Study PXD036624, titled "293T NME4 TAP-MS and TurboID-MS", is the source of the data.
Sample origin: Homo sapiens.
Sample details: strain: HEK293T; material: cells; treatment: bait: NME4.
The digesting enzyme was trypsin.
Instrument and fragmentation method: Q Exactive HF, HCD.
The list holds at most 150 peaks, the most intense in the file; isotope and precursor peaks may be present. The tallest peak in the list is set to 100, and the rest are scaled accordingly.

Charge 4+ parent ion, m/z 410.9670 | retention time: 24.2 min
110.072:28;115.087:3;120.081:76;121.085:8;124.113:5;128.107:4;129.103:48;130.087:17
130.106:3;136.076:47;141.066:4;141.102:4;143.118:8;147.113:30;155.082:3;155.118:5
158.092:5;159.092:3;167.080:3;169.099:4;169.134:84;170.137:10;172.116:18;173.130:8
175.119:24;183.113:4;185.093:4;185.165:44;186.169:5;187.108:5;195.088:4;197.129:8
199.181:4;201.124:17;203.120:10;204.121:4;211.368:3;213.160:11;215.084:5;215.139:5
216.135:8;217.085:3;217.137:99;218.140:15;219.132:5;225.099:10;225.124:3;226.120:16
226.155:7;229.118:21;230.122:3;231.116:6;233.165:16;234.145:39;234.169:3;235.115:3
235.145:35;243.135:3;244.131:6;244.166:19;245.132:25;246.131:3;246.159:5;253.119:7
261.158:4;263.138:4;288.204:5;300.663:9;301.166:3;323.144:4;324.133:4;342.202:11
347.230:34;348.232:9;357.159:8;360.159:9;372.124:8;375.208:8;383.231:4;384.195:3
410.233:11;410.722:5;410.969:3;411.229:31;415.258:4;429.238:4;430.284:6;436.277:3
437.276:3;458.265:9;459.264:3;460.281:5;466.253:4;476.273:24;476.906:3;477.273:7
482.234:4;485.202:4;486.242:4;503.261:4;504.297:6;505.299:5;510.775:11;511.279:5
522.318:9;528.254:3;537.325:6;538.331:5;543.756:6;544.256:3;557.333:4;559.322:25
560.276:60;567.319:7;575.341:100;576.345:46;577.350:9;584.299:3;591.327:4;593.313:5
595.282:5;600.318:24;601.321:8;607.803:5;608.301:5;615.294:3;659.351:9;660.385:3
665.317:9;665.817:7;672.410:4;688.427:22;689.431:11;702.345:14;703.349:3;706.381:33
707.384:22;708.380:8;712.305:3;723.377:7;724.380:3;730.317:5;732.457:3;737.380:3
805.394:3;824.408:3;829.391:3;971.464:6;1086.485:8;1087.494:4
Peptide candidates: {"VIVDKDFSHPQMPK": "99%"}
Elemental formula: C74H117N19O21S
Calculated mass: 1639.8392 Da
Precursor error: -0.2 ppm
Explained intensity: 23%
Backbone bonds with an ion: 12 of 13
From protein: T-complex protein 1 subunit epsilon (CCT5, P48643)
Position in protein: 228-241
Species: Homo sapiens
Specificity: one end was not made by the enzyme
Annotated peaks:
120.081,Imm-F
129.103,y1-H2O
185.165,a2
147.113,y1
110.072,Imm-H
600.318,y5
244.166,y2
130.087,y1-NH3
213.160,b2
300.663,y5^2
665.317,y11^2
357.159,int PQM
601.321,y5 13C
121.085,Imm-F 13C
375.208,y3
226.155,y2-H2O
665.817,y11^2 13C
971.464,y8
543.756,y9^2
607.803,y10^2
186.169,a2 13C
608.301,y10^2 13C
503.261,y4
486.242,y8^2
824.408,y7
410.969,precursor^4
301.166,y5^2 13C
544.256,y9^2 13C
476.906,y12^3
737.380,y6
130.106,y1-H2O 13C